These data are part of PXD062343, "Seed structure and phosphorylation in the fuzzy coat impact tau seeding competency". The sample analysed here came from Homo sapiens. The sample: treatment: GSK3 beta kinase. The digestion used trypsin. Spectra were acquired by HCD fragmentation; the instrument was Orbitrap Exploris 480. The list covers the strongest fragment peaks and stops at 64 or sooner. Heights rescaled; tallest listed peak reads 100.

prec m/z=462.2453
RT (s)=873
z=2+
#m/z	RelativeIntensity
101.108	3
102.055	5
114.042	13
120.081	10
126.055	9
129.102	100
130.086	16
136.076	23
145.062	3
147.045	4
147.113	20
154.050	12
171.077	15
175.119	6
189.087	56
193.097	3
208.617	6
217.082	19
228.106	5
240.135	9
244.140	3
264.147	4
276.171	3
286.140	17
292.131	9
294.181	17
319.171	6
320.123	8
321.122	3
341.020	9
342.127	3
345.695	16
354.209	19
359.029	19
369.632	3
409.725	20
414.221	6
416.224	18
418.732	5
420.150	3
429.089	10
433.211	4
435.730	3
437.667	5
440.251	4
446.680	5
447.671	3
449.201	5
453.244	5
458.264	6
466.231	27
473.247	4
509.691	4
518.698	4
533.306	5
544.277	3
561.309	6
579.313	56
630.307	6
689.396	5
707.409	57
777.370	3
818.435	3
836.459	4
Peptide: SEKLD[Carbamidomethyl]FK
Chance of being right: 90%
Mods: carbamidomethylation on D5; Elemental formula: C41H66N10O14; Mass error: +0.1 ppm; Explained intensity: 69%; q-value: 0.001; Observed mass: 922.476 Da; Residues the ladder does not order: none
Peaks accounted for: y1 at 147.113; y2 at 294.181; y3 at 466.231; y4 at 579.313; y5 at 707.409; y5++ at 354.209; y6 at 836.459; y6++ at 418.732; b2 at 217.082; b4 at 458.264; b5 at 630.307; b6 at 777.370; y1-H2O at 129.102; y1-NH3 at 130.086; y2-H2O at 276.171; y3-NH3 at 449.201; y4-H2O at 561.309; y5-H2O at 689.396; y5-NH3++ at 345.695; y6-H2O at 818.435; y6-H2O++ at 409.725; b4-H2O at 440.251; a2 at 189.087; p-H2O++ at 453.244; int(LD[Carbamidomethyl]) at 286.140; int(D[Carbamidomethyl]F-CO) at 292.131; int(D[Carbamidomethyl]F) at 320.123; int(LD[Carbamidomethyl]F) at 433.211; imm. K at 101.108; imm. E at 102.055; imm. F at 120.081